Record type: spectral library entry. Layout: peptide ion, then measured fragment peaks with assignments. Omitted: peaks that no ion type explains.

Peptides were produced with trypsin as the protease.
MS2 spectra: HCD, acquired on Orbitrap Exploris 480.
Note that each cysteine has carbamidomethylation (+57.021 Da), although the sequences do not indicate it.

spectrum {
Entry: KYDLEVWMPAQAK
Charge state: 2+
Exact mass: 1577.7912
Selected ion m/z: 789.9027
129.102[0.870] y1-H2O
130.086[0.112] y1-NH3
136.076[0.127] Y immonium
147.113[0.192] y1
159.093[0.063] W immonium
169.097[0.067] int. PA
201.123[0.055] y2-NH3
218.150[0.207] y2
229.118[0.036] int. DL
243.133[0.051] int. LE
264.170[0.048] a2
274.155[0.045] b2-H2O
279.099[0.036] int. YD
292.165[0.081] b2
297.155[0.264] int. PAQ
328.198[0.084] y3-H2O
329.181[0.133] y3-NH3
346.209[0.099] y3
358.160[0.084] int. DLE
368.192[0.130] int. PAQA
389.182[0.067] b3-H2O
390.167[0.055] b3-NH3
407.192[0.132] b3
415.196[0.036] int. EVW
417.247[0.066] y4
457.229[0.082] y8-NH3²⁺
492.282[0.081] a4
497.274[0.071] y5-NH3
514.298[1.000] y5
520.278[0.051] b4
631.309[0.041] b5-H2O
645.339[0.289] y6
649.318[0.120] b5
720.391[0.078] a6
748.389[0.133] b6
831.418[0.313] y7
906.466[0.043] a7
930.486[0.208] y8
934.468[0.126] b7
1059.530[0.134] y9
1065.508[0.221] b8
1172.613[0.091] y10
1233.601[0.057] b10
1287.640[0.153] y11
1450.700[0.099] y12
}
Match confidence: 99%

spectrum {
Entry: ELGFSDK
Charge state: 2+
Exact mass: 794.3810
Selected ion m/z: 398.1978
120.081[0.413] F immonium
129.102[0.390] y1-H2O
130.086[0.368] y1-NH3
147.113[1.000] y1
215.139[0.336] a2
225.123[0.163] b2-H2O
243.135[0.024] b2
262.139[0.138] y2
292.130[0.026] int. GFS
331.163[0.041] y3-H2O
349.169[0.425] y3
496.244[0.077] y4
535.257[0.021] y5-H2O
553.261[0.604] y5
666.357[0.034] y6
}
Match confidence: 99%

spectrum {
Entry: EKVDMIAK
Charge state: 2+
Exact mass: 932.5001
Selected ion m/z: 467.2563
129.102[1.000] y1-H2O
130.086[0.134] y1-NH3
147.113[0.205] y1
200.139[0.058] y2-H2O
201.123[0.032] y2-NH3
218.150[0.141] y2
240.134[0.153] b2-H2O
258.146[0.022] b2
331.235[0.036] y3
339.203[0.045] b3-H2O
346.141[0.043] int. VDM
357.212[0.022] b3
360.159[0.023] int. DMI
402.736[0.036] y7²⁺
454.230[0.038] b4-H2O
458.248[0.200] parent-H2O²⁺
462.279[0.047] y4
577.301[0.136] y5
585.267[0.039] b5-H2O
603.293[0.027] b5
676.368[0.220] y6
787.408[0.022] b7
}
Match confidence: 99%